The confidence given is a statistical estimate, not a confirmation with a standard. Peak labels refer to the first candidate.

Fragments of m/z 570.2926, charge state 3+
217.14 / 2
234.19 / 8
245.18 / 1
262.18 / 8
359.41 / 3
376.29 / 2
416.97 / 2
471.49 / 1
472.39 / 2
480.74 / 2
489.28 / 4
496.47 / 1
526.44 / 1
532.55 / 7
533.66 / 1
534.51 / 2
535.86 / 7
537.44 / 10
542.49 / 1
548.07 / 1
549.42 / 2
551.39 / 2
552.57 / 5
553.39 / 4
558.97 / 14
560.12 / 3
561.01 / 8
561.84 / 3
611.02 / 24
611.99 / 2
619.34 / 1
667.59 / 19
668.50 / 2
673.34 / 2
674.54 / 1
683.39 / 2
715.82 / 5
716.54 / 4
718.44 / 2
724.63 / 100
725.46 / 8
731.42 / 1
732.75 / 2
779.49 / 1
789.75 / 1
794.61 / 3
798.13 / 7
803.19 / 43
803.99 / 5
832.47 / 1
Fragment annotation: a2 at 234.19, b2 at 262.18, y8(2+) at 416.97, y9(2+) at 480.74, b4 at 489.28, y10(2+) at 537.44, y11(2+) at 611.02, y12(2+) at 667.59, y13(2+) at 724.63, y14(2+) at 798.13
Matches:
1) NFNLFLQNPSSDGKK (confidence 99%)
Elemental formula: C76H117N21O24
Error: -1.2 ppm
Bond coverage: 7 of 14
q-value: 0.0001
Neutral mass: 1707.856 Da
Order not fixed by the main ion series: N8-K15

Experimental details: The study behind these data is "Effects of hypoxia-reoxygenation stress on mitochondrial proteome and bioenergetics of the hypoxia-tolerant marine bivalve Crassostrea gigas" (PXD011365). Sample organism: Magallana gigas. Conditions of this sample: material: gill mitochondria; extract: phosphoprotein-enriched mitochondrial proteins. Digestion enzyme: trypsin. Low-resolution MS/MS; allow 0.5 m/z on fragment masses.